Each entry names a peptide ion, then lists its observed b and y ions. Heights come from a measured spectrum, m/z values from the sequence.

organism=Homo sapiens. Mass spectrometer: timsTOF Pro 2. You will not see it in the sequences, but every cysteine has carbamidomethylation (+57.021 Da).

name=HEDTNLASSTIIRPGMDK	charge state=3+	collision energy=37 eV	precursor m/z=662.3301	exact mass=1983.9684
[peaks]
m/z:274.131 intensity:40 id:y5 2+
m/z:483.183 intensity:56 id:b4
m/z:547.254 intensity:100 id:y5
m/z:559.305 intensity:45 id:y10 2+
m/z:597.226 intensity:77 id:b5
m/z:602.821 intensity:69 id:y11 2+
m/z:710.310 intensity:42 id:b6
m/z:719.868 intensity:68 id:b13 2+
m/z:781.348 intensity:61 id:b7
m/z:816.440 intensity:15 id:y7
m/z:929.524 intensity:30 id:y8
m/z:1117.603 intensity:36 id:y10
m/z:1169.543 intensity:45 id:b11
m/z:1204.635 intensity:41 id:y11
m/z:1275.673 intensity:49 id:y12

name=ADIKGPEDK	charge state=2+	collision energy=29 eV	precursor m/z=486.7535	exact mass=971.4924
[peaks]
m/z:488.235 intensity:53 id:y4
m/z:545.257 intensity:60 id:y5
m/z:673.352 intensity:100 id:y6
m/z:786.436 intensity:20 id:y7
m/z:826.394 intensity:13 id:b8

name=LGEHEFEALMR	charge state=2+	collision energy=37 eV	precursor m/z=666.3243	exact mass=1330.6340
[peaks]
m/z:300.155 intensity:23 id:b3
m/z:306.159 intensity:38 id:y2
m/z:419.243 intensity:34 id:y3
m/z:437.214 intensity:37 id:b4
m/z:490.281 intensity:17 id:y4
m/z:566.257 intensity:47 id:b5
m/z:619.323 intensity:32 id:y5
m/z:713.325 intensity:18 id:b6
m/z:766.392 intensity:93 id:y6
m/z:842.368 intensity:22 id:b7
m/z:895.434 intensity:100 id:y7
m/z:913.405 intensity:32 id:b8
m/z:1026.489 intensity:8 id:b9
m/z:1032.493 intensity:18 id:y8
m/z:1157.530 intensity:23 id:b10
m/z:1161.536 intensity:43 id:y9
m/z:1218.557 intensity:27 id:y10

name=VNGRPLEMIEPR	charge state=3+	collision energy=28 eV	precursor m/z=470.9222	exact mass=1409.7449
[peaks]
m/z:272.172 intensity:59 id:y2
m/z:383.714 intensity:27 id:b7 2+
m/z:401.214 intensity:26 id:y3
m/z:449.234 intensity:22 id:b8 2+
m/z:492.763 intensity:25 id:y8 2+
m/z:514.298 intensity:32 id:y4
m/z:599.324 intensity:46 id:y10 2+
m/z:637.378 intensity:16 id:b6
m/z:645.339 intensity:26 id:y5
m/z:656.346 intensity:100 id:y11 2+
m/z:766.421 intensity:22 id:b7
m/z:774.381 intensity:18 id:y6
m/z:887.466 intensity:18 id:y7
m/z:897.461 intensity:25 id:b8
m/z:984.518 intensity:15 id:y8

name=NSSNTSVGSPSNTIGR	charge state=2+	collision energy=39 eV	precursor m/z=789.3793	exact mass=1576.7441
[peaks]
m/z:232.140 intensity:50 id:y2
m/z:345.224 intensity:66 id:y3
m/z:403.157 intensity:92 id:b4
m/z:446.272 intensity:62 id:y4
m/z:504.205 intensity:57 id:b5
m/z:560.315 intensity:22 id:y5
m/z:591.237 intensity:61 id:b6
m/z:647.347 intensity:86 id:y6
m/z:690.305 intensity:49 id:b7
m/z:744.400 intensity:100 id:y7
m/z:747.327 intensity:8 id:b8
m/z:831.432 intensity:78 id:y8
m/z:834.359 intensity:91 id:b9
m/z:888.453 intensity:86 id:y9
m/z:987.522 intensity:83 id:y10
m/z:1074.554 intensity:83 id:y11
m/z:1175.601 intensity:44 id:y12
m/z:1233.534 intensity:27 id:b13
m/z:1289.644 intensity:63 id:y13

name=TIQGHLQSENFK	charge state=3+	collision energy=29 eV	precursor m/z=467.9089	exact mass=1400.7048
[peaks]
m/z:294.181 intensity:62 id:y2
m/z:408.224 intensity:95 id:y3
m/z:501.754 intensity:82 id:y8 2+
m/z:530.265 intensity:100 id:y9 2+
m/z:537.267 intensity:84 id:y4
m/z:537.278 intensity:78 id:b5
m/z:594.294 intensity:80 id:y10 2+
m/z:624.299 intensity:83 id:y5
m/z:650.362 intensity:55 id:b6
m/z:650.836 intensity:100 id:y11 2+
m/z:752.357 intensity:54 id:y6
m/z:778.421 intensity:21 id:b7
m/z:865.441 intensity:60 id:y7
m/z:865.453 intensity:62 id:b8
m/z:994.495 intensity:75 id:b9
m/z:1002.500 intensity:79 id:y8
m/z:1059.522 intensity:52 id:y9

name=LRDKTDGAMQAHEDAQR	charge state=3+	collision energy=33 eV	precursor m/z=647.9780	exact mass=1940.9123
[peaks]
m/z:374.215 intensity:66 id:y3
m/z:378.175 intensity:100 id:y6 2+
m/z:385.219 intensity:77 id:b3
m/z:489.242 intensity:61 id:y4
m/z:607.273 intensity:86 id:y11 2+
m/z:618.284 intensity:38 id:y5
m/z:662.825 intensity:65 id:b12 2+
m/z:729.389 intensity:33 id:b6
m/z:755.343 intensity:83 id:y6
m/z:826.380 intensity:48 id:y7
m/z:857.448 intensity:73 id:b8
m/z:1085.479 intensity:53 id:y9
m/z:1187.584 intensity:9 id:b11

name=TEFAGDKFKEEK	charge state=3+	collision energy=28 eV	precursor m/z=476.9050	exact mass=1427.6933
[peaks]
m/z:231.098 intensity:65 id:b2
m/z:276.155 intensity:34 id:y2
m/z:378.166 intensity:38 id:b3
m/z:404.732 intensity:63 id:y6 2+
m/z:405.198 intensity:66 id:y3
m/z:490.756 intensity:61 id:y8 2+
m/z:526.275 intensity:44 id:y9 2+
m/z:599.809 intensity:100 id:y10 2+
m/z:664.330 intensity:65 id:y11 2+
m/z:680.361 intensity:56 id:y5
m/z:749.346 intensity:24 id:b7
m/z:923.483 intensity:24 id:y7
m/z:980.505 intensity:60 id:y8
m/z:1051.542 intensity:37 id:y9